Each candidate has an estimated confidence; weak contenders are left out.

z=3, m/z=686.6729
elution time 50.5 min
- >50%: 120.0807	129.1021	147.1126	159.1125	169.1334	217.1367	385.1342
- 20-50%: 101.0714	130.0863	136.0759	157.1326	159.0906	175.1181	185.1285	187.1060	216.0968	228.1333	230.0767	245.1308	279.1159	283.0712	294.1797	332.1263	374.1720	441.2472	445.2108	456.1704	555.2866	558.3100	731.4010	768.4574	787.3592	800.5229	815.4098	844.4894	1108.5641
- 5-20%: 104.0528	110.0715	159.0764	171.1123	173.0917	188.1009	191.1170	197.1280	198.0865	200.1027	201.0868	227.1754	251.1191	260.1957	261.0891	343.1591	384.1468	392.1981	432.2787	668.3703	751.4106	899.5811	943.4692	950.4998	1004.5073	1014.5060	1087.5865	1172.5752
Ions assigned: 101.0714 is immonium Q; 104.0528 is immonium M; 120.0807 is immonium F; 129.1021 is y1-H2O+; 130.0863 is y1-NH3+; 147.1126 is y1+; 217.1367 is a2+; 245.1308 is b2+; 294.1797 is y2+; 332.1263 is internal-MEA; 343.1591 is internal-IND; 374.1720 is b3+; 441.2472 is y3+; 445.2108 is b4+; 555.2866 is y4+; 668.3703 is y5+; 751.4106 is y6-CH4SO+; 787.3592 is b7+; 815.4098 is y6+; 943.4692 is y7+; 950.4998 is y8-CH4SO+; 1014.5060 is y8+; 1172.5752 is y10+
Top candidate: IMEAINDVSAAQM[+15.9949]LNFFK - 99%
Calculated monoisotopic mass: 2056.9962 Da
Precursor mass error: +0.3 ppm
Cleavages seen: 13 of 17
Observed mass: 2056.997 Da

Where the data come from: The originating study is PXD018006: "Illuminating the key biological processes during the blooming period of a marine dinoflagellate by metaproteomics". Sample organism: Prorocentrum donghaiense. Proteins were proteolysed with trypsin. How were the spectra acquired? On Q Exactive HF, using HCD.